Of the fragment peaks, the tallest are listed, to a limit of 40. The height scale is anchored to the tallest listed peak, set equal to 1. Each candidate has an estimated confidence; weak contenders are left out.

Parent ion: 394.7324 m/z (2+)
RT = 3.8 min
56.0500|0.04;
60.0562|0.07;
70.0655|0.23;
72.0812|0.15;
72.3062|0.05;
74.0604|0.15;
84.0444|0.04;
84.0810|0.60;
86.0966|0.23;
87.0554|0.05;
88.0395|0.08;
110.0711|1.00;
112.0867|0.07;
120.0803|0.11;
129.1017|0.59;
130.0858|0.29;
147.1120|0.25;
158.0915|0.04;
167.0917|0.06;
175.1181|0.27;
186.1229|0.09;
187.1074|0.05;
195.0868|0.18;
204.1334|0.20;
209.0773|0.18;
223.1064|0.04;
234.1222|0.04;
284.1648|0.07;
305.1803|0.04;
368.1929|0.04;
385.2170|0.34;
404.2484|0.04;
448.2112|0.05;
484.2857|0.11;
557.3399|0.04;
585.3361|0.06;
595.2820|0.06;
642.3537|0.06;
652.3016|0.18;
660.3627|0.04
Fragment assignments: y1 147.1120; y2 204.1334; y3 305.1803; y4 404.2484; b3 385.2170; b4 484.2857; b5 585.3361; b6 642.3537; y1-H2O 129.1017; y1-NH3 130.0858; y2-H2O 186.1229; y2-NH3 187.1074; b3-NH3 368.1929; b5-H2O++ 284.1648; a5 557.3399; Imm-V 72.0812; Imm-T 74.0604; Imm-K-NH3 84.0810; Imm-L/I 86.0966; Imm-D 88.0395; Imm-R-NH3 112.0867
Best hit: RLDVTGK
Confidence: 0.99
Alternative assignments: none
Calculated mass: 787.4552 Da
Precursor mass error: -6.3 ppm
Bond coverage: 4 of 6
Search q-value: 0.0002
Species: Nitrospira moscoviensis

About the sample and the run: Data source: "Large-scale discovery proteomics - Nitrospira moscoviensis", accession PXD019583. The sample material stems from Nitrospira moscoviensis. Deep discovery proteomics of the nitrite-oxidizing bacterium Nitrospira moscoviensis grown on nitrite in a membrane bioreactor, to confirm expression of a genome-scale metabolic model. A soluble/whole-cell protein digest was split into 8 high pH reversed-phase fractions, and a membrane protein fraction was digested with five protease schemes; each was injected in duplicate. The sample: run type: fraction series; strain: M-1; genome: NZ_CP011801.1; material: cells; medium: NOB mineral salts medium with nitrite; setting: membrane bioreactor, steady state; extract: soluble protein fraction, high pH reversed-phase fractionated; fraction: high pH fraction 2. Digestion of the proteins employed trypsin. The mass spectrometer used for acquisition was Q Exactive.